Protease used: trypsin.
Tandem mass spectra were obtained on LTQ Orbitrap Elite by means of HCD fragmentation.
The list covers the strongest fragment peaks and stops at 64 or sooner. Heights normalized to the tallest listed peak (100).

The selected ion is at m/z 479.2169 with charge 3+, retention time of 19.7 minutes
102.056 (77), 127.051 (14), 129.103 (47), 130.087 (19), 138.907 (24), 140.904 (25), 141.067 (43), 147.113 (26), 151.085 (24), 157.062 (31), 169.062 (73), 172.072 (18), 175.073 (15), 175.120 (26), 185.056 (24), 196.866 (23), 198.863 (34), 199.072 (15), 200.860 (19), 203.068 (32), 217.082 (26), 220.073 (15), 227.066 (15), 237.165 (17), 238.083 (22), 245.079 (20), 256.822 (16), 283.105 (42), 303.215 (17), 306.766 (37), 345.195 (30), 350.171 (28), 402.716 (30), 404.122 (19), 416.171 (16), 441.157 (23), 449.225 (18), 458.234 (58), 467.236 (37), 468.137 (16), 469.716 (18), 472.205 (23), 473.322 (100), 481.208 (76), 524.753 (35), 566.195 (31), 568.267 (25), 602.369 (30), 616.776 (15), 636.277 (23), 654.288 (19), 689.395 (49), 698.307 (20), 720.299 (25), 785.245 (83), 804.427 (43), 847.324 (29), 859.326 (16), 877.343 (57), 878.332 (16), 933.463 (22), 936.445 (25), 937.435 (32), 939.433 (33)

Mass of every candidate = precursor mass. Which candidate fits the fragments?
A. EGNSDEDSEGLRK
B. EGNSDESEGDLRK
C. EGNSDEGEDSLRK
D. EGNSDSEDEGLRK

A = EGNSDEDSEGLRK.

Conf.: 0.99
Peak assignments: 102.056 -> a1, 129.103 -> y1-H2O, 130.087 -> y1-NH3, 147.113 -> y1, 169.062 -> b2-H2O, 237.165 -> y4(2+), 283.105 -> b3-H2O, 303.215 -> y2, 345.195 -> y6(2+), 402.716 -> y7(2+), 458.234 -> y8-H2O(2+), 467.236 -> y8(2+), 473.322 -> y4, 524.753 -> y9(2+), 568.267 -> y10(2+), 602.369 -> y5, 616.776 -> y11-NH3(2+), 689.395 -> y6, 804.427 -> y7, 933.463 -> y8